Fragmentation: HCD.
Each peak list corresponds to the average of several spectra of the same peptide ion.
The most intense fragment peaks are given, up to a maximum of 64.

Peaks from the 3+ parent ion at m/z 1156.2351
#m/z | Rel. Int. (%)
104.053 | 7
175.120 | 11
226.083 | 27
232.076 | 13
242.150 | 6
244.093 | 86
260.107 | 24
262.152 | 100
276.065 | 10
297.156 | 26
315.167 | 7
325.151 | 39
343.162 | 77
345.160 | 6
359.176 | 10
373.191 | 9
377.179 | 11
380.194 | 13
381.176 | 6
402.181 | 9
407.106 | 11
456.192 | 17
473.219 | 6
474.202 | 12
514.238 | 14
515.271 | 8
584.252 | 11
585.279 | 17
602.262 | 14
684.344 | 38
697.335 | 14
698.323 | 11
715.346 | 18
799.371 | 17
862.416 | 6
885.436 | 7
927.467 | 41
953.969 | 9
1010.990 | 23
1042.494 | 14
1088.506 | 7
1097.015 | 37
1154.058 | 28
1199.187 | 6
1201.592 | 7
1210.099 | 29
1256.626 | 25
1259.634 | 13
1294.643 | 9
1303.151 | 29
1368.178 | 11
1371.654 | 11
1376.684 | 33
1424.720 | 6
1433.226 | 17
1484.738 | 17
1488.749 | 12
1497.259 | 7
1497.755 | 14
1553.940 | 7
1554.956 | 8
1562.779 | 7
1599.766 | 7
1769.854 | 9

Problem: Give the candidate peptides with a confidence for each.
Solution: ENVMQLFSVLLGDNHGLDIDTLDKDVAHDSR
Confidence: 0.99

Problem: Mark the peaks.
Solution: 262.152: y2, 244.093: b2, 343.162: b3, 927.467: y8, 325.151: b3-H2O, 684.344: y6, 1097.015: y20^2, 1376.684: y25^2, 1210.099: y22^2, 1303.151: y24^2, 226.083: b2-H2O, 1256.626: y11, 260.107: internal-MQ, 1010.990: y18^2, 715.346: b6, 456.192: b4-H2O, 1433.226: y26^2, 799.371: y7, 1484.738: y13, 585.279: y5, 1497.755: y27^2 M+1, 697.335: b6-H2O, 602.262: b5, 1042.494: y9, 514.238: y4, 1259.634: y23^2, 1488.749: y27-NH3^2, 474.202: b4, 1368.178: y25-NH3^2, 584.252: b5-H2O, 377.179: y3, 698.323: b6-NH3, 1371.654: y12, 175.120: y1, 359.176: internal-VMQ, 373.191: internal-MQL, 953.969: y17^2, 1294.643: y24-NH3^2, 104.053: imm(M), 885.436: y16^2, 1599.766: y14, 1201.592: y22-NH3^2, 1088.506: y20-NH3^2, 1562.779: y28^2, 315.167: a3, 1497.259: y27^2, 473.219: internal-NVMQ, 1424.720: y26-NH3^2, 862.416: b7, 242.150: internal-QL, 345.160: internal-NVM

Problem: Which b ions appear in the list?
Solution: b2, b3, b4, b5, b6 and b7.

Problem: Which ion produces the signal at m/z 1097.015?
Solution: m/z 1097.015 is assigned as y20^2, that is, the last 20 residues (GDNHGLDIDTLDKDVAHDSR), charge 2+.